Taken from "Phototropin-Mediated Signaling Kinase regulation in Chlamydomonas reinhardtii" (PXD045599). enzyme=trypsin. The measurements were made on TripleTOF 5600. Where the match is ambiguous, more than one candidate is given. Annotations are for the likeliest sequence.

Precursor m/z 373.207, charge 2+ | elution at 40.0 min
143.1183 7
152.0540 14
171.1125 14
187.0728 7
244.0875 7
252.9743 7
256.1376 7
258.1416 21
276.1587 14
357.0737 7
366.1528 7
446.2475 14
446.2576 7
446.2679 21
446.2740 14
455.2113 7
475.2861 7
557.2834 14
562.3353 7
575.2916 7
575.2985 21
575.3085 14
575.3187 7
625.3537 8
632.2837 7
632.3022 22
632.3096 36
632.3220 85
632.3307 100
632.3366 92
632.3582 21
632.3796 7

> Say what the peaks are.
[(276.1587, "y2"), (446.2576, "y4"), (575.3085, "y5"), (632.3220, "y6"), (171.1125, "b2"), (258.1416, "y2-H2O"), (557.2834, "y5-H2O"), (143.1183, "a2")]

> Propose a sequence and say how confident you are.
1. LGEGLEK 95%

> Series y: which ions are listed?
y2, y4, y5 and y6.